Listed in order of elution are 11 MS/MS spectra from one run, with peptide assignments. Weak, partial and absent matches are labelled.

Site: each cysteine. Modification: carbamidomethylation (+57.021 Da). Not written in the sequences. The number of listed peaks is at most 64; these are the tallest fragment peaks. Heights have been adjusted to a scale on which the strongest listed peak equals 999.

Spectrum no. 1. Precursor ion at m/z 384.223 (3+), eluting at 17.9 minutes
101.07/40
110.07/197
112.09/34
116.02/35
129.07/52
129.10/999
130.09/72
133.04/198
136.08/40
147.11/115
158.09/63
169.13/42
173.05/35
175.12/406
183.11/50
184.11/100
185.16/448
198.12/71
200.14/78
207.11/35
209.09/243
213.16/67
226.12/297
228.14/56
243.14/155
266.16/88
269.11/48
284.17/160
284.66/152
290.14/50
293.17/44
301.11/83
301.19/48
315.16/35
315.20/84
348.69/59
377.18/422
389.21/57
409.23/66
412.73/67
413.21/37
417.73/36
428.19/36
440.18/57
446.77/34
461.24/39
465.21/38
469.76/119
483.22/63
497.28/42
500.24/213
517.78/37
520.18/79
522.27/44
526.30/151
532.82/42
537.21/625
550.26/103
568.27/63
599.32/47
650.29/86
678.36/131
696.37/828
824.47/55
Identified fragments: 147.11 (y1 +K), 284.17 (y2 +H), 207.11 (y3++ +E), 500.24 (y4 +S), 599.32 (y5 +V), 696.37 (y6 +P), 348.69 (y6++), 824.47 (y7 +K), 412.73 (y7++), 469.76 (y8++ +N), 526.30 (y9++ +I), 213.16 (b2 +VI), 129.10 (y1-H2O), 130.09 (y1-NH3), 266.16 (y2-H2O), 483.22 (y4-NH3), 678.36 (y6-H2O), 461.24 (y8-NH3++), 517.78 (y9-NH3++), 185.16 (a2), 413.21 (PVSE internal), 550.26 (PVSEH internal), 110.07 (Imm-H)
Match: VINKPVSEHK
Confidence: 0.99
Mods: none
Protein: NAD-dependent malic enzyme, mitochondrial (Me2, Q99KE1)
Location: 297-306
Probable second peptide in the scan: AKDGQICSDR (3+, m/z 383.85): 175.12 (y1), 200.14 (b2), 290.14 (y2), 315.16 (b3), 377.18 (y3), 537.21 (y4), 650.29 (y5)

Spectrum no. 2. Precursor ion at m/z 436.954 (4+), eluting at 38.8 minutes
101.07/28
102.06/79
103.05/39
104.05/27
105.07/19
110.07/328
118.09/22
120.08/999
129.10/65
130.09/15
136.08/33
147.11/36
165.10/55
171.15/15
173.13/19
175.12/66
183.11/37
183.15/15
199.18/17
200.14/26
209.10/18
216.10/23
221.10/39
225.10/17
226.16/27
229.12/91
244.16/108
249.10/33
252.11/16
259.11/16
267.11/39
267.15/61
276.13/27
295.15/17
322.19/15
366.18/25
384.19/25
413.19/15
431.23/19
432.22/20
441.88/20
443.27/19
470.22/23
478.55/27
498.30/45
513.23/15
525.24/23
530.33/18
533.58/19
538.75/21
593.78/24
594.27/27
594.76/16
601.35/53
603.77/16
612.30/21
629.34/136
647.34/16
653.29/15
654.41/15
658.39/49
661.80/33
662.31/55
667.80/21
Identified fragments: 118.09 (y1 +V), 384.19 (y3 +HE), 513.23 (y4 +E), 612.30 (y5 +V), 661.80 (y11++), 295.15 (b2 +FF), 229.12 (y2-H2O), 366.18 (y3-H2O), 653.29 (y11-NH3++), 267.15 (a2), 209.10 (HA internal), 249.10 (EH-H2O internal), 252.11 (NH internal), 267.11 (EH internal), 276.13 (FQ internal), 413.19 (FQH internal), 101.07 (Imm-Q), 102.06 (Imm-E), 110.07 (Imm-H), 120.08 (Imm-F)
Match: FFQHANHNHVEHEV
Confidence: 0.90
Mods: none
Protein: Ammonium transporter Rh type A (Rhag, Q9QUT0)
Location: 425-438

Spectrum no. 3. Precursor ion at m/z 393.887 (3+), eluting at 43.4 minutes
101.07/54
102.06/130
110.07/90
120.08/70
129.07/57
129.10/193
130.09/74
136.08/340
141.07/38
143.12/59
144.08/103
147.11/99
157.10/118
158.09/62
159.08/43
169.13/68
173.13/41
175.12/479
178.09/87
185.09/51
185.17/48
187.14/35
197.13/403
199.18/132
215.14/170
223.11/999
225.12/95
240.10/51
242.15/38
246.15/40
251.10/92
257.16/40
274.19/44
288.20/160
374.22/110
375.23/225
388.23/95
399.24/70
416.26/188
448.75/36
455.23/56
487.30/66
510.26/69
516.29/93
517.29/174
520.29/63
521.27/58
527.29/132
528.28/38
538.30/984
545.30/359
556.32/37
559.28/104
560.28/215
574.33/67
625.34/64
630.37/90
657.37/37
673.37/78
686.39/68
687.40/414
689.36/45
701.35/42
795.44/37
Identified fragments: 147.11 (y1 +K), 455.23 (y4 +HNG), 625.34 (y6 +AV), 795.44 (y8 +GL), 448.75 (y9++ +T), 185.09 (b2 +SP), 129.10 (y1-H2O), 130.09 (y1-NH3), 538.30 (y11-NH3++), 157.10 (a2), 110.07 (Imm-H)
Match: SPVTGLAVHNGK
Confidence: 0.99
Mods: none
Protein: DENN domain-containing protein 3 (Dennd3, A2RT67)
Location: 1069-1080

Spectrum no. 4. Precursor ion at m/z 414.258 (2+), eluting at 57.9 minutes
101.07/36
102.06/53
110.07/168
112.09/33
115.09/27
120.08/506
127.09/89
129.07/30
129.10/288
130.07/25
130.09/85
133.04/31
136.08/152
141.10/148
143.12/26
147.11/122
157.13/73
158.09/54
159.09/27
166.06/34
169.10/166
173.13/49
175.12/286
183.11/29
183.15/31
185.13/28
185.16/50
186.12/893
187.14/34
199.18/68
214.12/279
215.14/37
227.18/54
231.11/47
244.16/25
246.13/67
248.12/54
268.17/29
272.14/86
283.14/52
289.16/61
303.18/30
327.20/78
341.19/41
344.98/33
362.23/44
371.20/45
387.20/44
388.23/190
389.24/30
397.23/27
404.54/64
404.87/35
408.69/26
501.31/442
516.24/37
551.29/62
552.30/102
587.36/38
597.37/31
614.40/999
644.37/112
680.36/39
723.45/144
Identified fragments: 175.12 (y1 +R), 289.16 (y2 +N), 388.23 (y3 +V), 501.31 (y4 +L), 614.40 (y5 +L), 214.12 (b2 +NV), 327.20 (b3 +L), 158.09 (y1-NH3), 272.14 (y2-NH3), 597.37 (y5-NH3), 186.12 (a2), 199.18 (LL-CO internal), 227.18 (LL internal), 112.09 (Imm-R-NH3)
Match: NVLLVNR
Confidence: 0.99
Mods: none
Protein: Tyrosine-protein kinase ZAP-70 (Zap70, P43404)
Location: 465-471

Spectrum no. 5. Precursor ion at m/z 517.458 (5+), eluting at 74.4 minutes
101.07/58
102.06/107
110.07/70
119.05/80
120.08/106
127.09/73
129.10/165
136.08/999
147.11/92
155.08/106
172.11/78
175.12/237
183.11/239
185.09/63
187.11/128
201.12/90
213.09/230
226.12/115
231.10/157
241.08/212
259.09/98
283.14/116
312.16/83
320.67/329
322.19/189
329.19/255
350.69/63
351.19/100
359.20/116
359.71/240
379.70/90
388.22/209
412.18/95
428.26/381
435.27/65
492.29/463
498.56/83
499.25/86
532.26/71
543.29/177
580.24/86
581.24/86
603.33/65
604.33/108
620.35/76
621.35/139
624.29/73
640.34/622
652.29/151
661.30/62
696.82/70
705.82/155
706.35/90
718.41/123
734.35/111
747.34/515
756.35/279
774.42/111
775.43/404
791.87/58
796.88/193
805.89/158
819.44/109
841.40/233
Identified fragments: 175.12 (y1 +R), 329.19 (y3 +PG), 428.26 (y4 +V), 543.29 (y5 +D), 640.34 (y6 +P), 320.67 (y6++), 624.29 (b11++), 705.82 (b12++ +Y), 756.35 (b13++ +T), 805.89 (b14++ +V), 841.40 (b15++ +A), 706.35 (b6-NH3), 696.82 (b12-H2O++), 747.34 (b13-H2O++), 796.88 (b14-H2O++), 127.09 (PG-CO internal), 155.08 (PG internal), 183.11 (TV-H2O internal), 185.09 (PD-CO internal), 201.12 (TV internal), 213.09 (PD internal), 101.07 (Imm-Q), 110.07 (Imm-H), 136.08 (Imm-Y)
Match: KTHIQDNHDGTYTVAYVPDVPGR
Confidence: 0.90
Mods: none
Protein: Filamin-A (Flna, Q8BTM8)
Location: 1593-1615
Probable second peptide in the scan: EEGPQGLFR (2+, m/z 516.76): 259.09 (b2), 322.19 (y2), 435.27 (y3), 492.29 (y4), 620.35 (y5), 774.42 (y7)

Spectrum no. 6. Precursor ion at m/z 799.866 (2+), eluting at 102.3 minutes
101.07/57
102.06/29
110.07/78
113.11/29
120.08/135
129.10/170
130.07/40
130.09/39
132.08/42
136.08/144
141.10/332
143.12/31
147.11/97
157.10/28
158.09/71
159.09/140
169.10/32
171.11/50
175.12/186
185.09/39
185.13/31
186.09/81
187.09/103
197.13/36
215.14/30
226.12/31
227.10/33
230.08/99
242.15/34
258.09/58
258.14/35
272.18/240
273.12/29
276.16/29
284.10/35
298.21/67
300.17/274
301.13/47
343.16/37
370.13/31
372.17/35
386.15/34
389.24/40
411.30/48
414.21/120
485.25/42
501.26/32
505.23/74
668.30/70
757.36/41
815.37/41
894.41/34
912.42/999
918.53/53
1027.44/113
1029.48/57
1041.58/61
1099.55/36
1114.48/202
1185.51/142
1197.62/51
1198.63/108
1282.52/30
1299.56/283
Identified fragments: 175.12 (y1 +R), 505.23 (y4 +TND), 668.30 (y5 +Y), 815.37 (y6 +F), 912.42 (y7 +P), 1027.44 (y8 +D), 1114.48 (y9 +S), 1185.51 (y10 +A), 1299.56 (y11 +N), 300.17 (b2 +LW), 414.21 (b3 +N), 485.25 (b4 +A), 158.09 (y1-NH3), 273.12 (y2-NH3), 894.41 (y7-H2O), 1282.52 (y11-NH3), 272.18 (a2), 186.09 (NA internal), 230.08 (ND internal), 301.13 (WN internal), 372.17 (WNA internal), 120.08 (Imm-F), 136.08 (Imm-Y), 159.09 (Imm-W)
Match: LWNASDPFYTNDR
Confidence: 0.99
Mods: none
Protein: Phospholipid-transporting ATPase IF (Atp11b, Q6DFW5)
Location: 1150-1162

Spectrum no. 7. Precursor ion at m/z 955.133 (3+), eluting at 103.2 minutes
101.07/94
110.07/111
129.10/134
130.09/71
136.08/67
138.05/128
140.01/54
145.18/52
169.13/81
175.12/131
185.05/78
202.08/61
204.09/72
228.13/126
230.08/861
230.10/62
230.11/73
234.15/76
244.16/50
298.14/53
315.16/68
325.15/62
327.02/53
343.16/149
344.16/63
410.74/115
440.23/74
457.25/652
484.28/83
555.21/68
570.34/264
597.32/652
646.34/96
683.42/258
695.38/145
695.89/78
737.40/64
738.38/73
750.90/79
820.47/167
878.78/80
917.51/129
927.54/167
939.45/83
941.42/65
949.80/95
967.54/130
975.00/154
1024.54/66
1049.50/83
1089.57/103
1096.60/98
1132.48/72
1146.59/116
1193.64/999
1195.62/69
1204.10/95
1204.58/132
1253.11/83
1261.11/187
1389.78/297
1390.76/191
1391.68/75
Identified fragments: 175.12 (y1 +R), 457.25 (y4 +PGQ), 570.34 (y5 +L), 683.42 (y6 +L), 820.47 (y7 +H), 410.74 (y7++), 967.54 (y8 +F), 484.28 (y8++), 1096.60 (y9 +E), 1193.64 (y10 +P), 597.32 (y10++), 1389.78 (y12 +PV), 695.38 (y12++), 917.51 (y16++), 975.00 (y17++ +D), 1024.54 (y18++ +V), 1146.59 (y20++ +DE), 1204.10 (y21++ +D), 1261.11 (y22++ +N), 230.08 (b2 +DN), 343.16 (b3 +L), 440.23 (y4-NH3), 750.90 (y13-NH3++), 325.15 (b3-H2O), 555.21 (b5-NH3), 202.08 (a2), 315.16 (a3), 228.13 (NL internal), 230.11 (TQ internal), 737.40 (PEFHLL internal), 101.07 (Imm-Q), 110.07 (Imm-H)
Match: DNLNDDEVDSKTQPVPEFHLLPGQR
Confidence: 0.99
Mods: none

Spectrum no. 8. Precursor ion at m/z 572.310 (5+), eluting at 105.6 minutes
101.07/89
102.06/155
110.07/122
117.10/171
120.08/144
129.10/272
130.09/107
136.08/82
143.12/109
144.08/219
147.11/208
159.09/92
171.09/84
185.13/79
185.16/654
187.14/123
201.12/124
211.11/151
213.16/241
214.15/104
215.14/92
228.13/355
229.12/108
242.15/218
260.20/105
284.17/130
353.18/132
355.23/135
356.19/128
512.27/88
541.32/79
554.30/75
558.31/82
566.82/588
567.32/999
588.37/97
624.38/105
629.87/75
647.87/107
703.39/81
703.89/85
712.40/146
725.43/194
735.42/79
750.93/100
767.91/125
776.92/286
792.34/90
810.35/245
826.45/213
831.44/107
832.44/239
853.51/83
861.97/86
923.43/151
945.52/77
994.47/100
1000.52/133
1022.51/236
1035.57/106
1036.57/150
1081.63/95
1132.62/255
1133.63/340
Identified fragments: 147.11 (y1 +K), 260.20 (y2 +L), 588.37 (y6), 725.43 (y7 +H), 1081.63 (y10 +DLK), 541.32 (y10++), 647.87 (y12++ +NV), 712.40 (y13++ +E), 776.92 (y14++ +E), 826.45 (y15++ +V), 861.97 (y16++ +A), 213.16 (b2 +VI), 1022.51 (b9), 129.10 (y1-H2O), 130.09 (y1-NH3), 703.39 (y13-H2O++), 703.89 (y13-NH3++), 767.91 (y14-H2O++), 185.16 (a2), 102.06 (Imm-E), 110.07 (Imm-H), 159.09 (Imm-W)
Match: VIEVSHWGNIAVEENVDLKHTGAVLK
Confidence: 0.99
Mods: none
Protein: Dolichyl-diphosphooligosaccharide--protein glycosyltransferase subunit 1 (Rpn1, Q91YQ5)
Location: 234-259
Probable second peptide in the scan: VQQLLPPWQVQIHK (3+, m/z 572.00): 228.13 (b2), 284.17 (y2), 356.19 (b3), 624.38 (y5), 1035.57 (y8), 1132.62 (y9)

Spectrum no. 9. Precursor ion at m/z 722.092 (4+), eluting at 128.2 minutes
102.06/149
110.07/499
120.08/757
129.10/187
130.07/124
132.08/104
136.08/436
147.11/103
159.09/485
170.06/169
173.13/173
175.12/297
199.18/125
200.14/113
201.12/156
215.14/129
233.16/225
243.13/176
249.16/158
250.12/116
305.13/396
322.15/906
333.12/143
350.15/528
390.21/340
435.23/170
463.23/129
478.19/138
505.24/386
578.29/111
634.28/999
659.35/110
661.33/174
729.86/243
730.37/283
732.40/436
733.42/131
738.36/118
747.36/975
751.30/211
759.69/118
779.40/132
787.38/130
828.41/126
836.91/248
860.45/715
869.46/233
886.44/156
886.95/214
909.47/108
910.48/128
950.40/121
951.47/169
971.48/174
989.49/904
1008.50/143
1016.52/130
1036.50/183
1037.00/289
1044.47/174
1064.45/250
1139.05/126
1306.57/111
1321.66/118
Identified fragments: 175.12 (y1 +R), 732.40 (y7), 869.46 (y8 +H), 435.23 (y8++), 1016.52 (y9 +F), 1321.66 (y12 +SAF), 661.33 (y12++), 729.86 (y13++ +H), 779.40 (y14++ +V), 836.91 (y15++ +D), 886.44 (y16++ +V), 1036.50 (y19++ +GNE), 350.15 (b2 +WY), 463.23 (b3 +L), 828.41 (y15-NH3++), 322.15 (a2), 102.06 (Imm-E), 110.07 (Imm-H), 120.08 (Imm-F), 136.08 (Imm-Y), 159.09 (Imm-W), 730.37 (y13++ 13C), 886.95 (y16++ 13C), 1037.00 (y19++ 13C)
Match: WYLFGM[Oxidation]GNEVDVHSAFFHGQALTSR
Confidence: 0.99
Mods: oxidation on M6
Protein: Ceruloplasmin (Cp, Q61147)
Location: 282-306
Probable second peptide in the scan: ASDGFCIAQNIELIEDSQR (3+, m/z 722.68): 390.21 (y3), 478.19 (b5), 505.24 (y4), 634.28 (y5), 747.36 (y6), 860.45 (y7), 950.40 (b9), 989.49 (y8), 1064.45 (b10), 1306.57 (b12)

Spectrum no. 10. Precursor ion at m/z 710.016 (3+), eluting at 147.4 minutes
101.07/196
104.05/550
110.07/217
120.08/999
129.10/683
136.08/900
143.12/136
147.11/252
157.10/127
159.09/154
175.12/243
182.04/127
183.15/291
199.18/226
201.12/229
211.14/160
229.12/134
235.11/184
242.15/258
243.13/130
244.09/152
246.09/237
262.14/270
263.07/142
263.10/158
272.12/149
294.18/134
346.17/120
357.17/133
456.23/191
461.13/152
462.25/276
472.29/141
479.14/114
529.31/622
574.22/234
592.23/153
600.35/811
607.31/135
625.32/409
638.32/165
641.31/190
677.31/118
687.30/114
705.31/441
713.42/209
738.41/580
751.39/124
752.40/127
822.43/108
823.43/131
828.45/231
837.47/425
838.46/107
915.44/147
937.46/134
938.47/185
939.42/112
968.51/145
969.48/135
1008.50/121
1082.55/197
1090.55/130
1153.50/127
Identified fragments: 147.11 (y1 +K), 262.14 (y2 +D), 462.25 (y4 +SI), 625.32 (y5 +Y), 738.41 (y6 +I), 837.47 (y7 +V), 968.51 (y8 +M), 1082.55 (y9 +N), 263.07 (b2 +DM[Oxidation]), 479.14 (b4 +ES), 592.23 (b5 +L), 705.31 (b6 +L), 915.44 (b8 +PL), 129.10 (y1-H2O), 607.31 (y5-H2O), 461.13 (b4-H2O), 574.22 (b5-H2O), 641.31 (b6-CH4SO), 687.30 (b6-H2O), 456.23 (PLMN internal), 104.05 (Imm-M), 136.08 (Imm-Y)
Match: DM[Oxidation]ESLLPLMNMVIYSIDK
Confidence: 0.99
Mods: oxidation on M2
Protein: PAT complex subunit CCDC47 (Ccdc47, Q9D024)
Location: 375-392

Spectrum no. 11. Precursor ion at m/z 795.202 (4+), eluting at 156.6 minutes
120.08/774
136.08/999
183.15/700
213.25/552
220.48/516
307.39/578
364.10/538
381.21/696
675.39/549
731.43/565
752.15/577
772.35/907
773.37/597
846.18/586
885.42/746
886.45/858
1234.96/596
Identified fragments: 381.21 (y3 +FSK), 772.35 (y6 +FED), 885.42 (y7 +L), 731.43 (b14-H2O++), 183.15 (a2), 120.08 (Imm-F), 136.08 (Imm-Y)
Match: IPAIIYAAHTITTLIPILYTLLFEDFSK
Confidence: 0.60
Could also be: none of these (prob. 0.40)

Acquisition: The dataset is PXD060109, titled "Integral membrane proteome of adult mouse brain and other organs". Sample from Mus musculus. Label-free quantitative proteomics of integral membrane fractions from brain and other organs of adult wild-type mice, used to compare the abundance of calcium transport systems (PMCA, NCX, SERCA) across tissues. There is one run per tissue. Experimental condition: genotype: wild type; material: spleen; extract: integral membrane fraction (carbonate-extracted); time: adult. Enzyme used for proteolysis: trypsin.